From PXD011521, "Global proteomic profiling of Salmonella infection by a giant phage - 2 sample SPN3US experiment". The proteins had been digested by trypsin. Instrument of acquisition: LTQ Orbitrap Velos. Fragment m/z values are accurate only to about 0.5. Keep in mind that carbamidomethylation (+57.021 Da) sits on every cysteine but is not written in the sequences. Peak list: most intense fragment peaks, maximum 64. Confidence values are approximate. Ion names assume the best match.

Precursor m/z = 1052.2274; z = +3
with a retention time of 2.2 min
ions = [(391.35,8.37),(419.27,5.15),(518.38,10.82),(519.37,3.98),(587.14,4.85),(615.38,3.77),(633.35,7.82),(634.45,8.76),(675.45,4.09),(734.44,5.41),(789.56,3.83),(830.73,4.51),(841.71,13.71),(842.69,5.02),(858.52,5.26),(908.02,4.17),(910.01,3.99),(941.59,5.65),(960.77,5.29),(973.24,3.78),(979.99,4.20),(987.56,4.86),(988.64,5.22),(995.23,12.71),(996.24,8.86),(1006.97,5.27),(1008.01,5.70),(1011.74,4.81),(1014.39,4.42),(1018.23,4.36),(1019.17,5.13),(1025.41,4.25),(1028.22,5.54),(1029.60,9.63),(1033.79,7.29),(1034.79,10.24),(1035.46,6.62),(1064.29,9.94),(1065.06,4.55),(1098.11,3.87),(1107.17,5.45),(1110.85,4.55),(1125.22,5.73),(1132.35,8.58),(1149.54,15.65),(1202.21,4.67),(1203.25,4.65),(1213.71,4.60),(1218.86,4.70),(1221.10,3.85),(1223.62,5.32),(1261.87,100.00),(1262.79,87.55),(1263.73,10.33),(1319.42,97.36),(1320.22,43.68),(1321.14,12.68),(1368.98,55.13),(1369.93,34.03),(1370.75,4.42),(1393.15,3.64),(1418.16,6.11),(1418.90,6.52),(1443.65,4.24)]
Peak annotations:
1261.87: y24²⁺
1319.42: y25²⁺
1368.98: y26²⁺
1149.54: y22²⁺
841.71: b16²⁺ or y24³⁺
995.23: y28³⁺
518.38: b5
1064.29: y20²⁺
391.35: a4
633.35: b6
858.52: b8
419.27: b4
908.02: y17²⁺
519.37: b5 isotope
789.56: y7
615.38: b6-H2O
First choice: ATFVVDPQGIIQAIEVTAEGIGRDASDLLR, probability 90%
Modifications: none
Precursor mass error: -2.1 ppm
Intensity explained: 46%
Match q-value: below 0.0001